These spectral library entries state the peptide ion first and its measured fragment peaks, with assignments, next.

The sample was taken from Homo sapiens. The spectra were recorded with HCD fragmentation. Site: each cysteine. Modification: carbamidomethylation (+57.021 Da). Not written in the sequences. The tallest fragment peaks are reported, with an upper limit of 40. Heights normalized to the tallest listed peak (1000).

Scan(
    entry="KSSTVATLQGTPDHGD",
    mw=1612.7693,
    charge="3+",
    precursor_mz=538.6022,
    peakList=[(110.072, 129, "imm(H)"), (129.103, 174), (187.146, 117, "TL-CO internal"), (215.141, 72, "TL internal"), (242.152, 135, "LQ internal"), (253.143, 70), (270.608, 236, "y5²⁺"), (299.064, 71), (301.061, 85), (315.187, 78), (328.128, 522, "y3"), (329.184, 190, "b7-H2O²⁺"), (338.188, 83, "b7²⁺"), (350.148, 113, "PDH internal"), (371.729, 186), (385.727, 125, "b8-H2O²⁺"), (396.156, 137), (404.668, 220, "y8-H2O²⁺"), (443.155, 132, "y4"), (453.139, 73), (490.208, 109), (503.286, 211, "b5"), (508.219, 93), (522.199, 176, "y5-H2O"), (540.209, 1000, "y5"), (556.312, 93, "b6-H2O"), (574.324, 331, "b6"), (619.253, 81), (639.353, 100), (641.256, 176, "y6"), (657.362, 891, "b7-H2O"), (675.372, 861, "b7"), (680.268, 605, "y7-H2O"), (698.279, 738, "y7"), (770.447, 170, "b8-H2O"), (788.458, 322, "b8"), (791.302, 258), (808.327, 182, "y8-H2O"), (809.313, 712, "y8-NH3"), (826.338, 129, "y8")]
)
ID confidence: 99%

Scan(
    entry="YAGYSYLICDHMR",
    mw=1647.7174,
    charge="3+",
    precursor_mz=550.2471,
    peakList=[(101.072, 45, "AG-CO internal"), (110.072, 64, "imm(H)"), (120.081, 128), (129.066, 51, "AG internal"), (129.102, 115), (130.086, 72), (131.118, 42), (136.076, 1000, "imm(Y)"), (143.118, 73), (145.097, 52), (147.077, 42), (147.113, 101), (171.113, 42), (175.120, 146, "y1"), (185.129, 97), (187.145, 71), (193.097, 88, "GY-CO internal"), (197.129, 50), (201.123, 42), (203.103, 69), (207.113, 302, "a2"), (215.139, 113), (221.092, 59, "GY internal"), (223.108, 88, "YS-CO internal"), (231.096, 62), (235.108, 158, "b2"), (242.150, 43), (243.134, 47), (251.102, 71, "YS internal"), (256.166, 96), (260.197, 50), (295.165, 60), (443.219, 174, "y3"), (502.299, 49), (615.383, 55), (718.276, 142, "y5"), (730.410, 62), (829.478, 69), (831.358, 138, "y6"), (944.442, 98, "y7")]
)
ID confidence: 99%